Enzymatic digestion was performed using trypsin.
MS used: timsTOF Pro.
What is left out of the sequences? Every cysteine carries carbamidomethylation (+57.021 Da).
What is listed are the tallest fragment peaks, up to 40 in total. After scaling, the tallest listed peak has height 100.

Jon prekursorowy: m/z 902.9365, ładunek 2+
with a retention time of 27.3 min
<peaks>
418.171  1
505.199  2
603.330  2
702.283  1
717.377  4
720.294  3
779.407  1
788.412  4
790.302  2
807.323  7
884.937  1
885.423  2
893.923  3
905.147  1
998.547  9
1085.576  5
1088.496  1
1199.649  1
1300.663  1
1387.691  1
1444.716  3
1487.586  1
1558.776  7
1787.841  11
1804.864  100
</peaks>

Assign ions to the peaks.
603.330 -> y5 | 717.377 -> y6 +N | 788.412 -> y7 +A | 998.547 -> y9 +PL | 1085.576 -> y10 +S | 1300.663 -> y12 +TN | 1387.691 -> y13 +S | 1444.716 -> y14 +G | 779.407 -> y15^2 +L | 418.171 -> b4 | 505.199 -> b5 +S | 720.294 -> b7 +TN | 807.323 -> b8 +S | 1088.496 -> b11 +PLA | 702.283 -> b7-H2O | 790.302 -> b8-NH3 | 893.923 -> precursor-H2O^2 | 1804.864 -> precursor

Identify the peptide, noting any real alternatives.
1. SCLGSTNSPLANDEVLK - 0.99

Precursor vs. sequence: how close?
The theoretical m/z is 902.9409, which gives an error of -4.9 ppm.

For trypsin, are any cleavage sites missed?
None were missed.

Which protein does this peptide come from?
NADP-dependent oxidoreductase domain-containing protein (PDIGIT_LOCUS15734, A0A9W4UUD7), residues 269 to 285.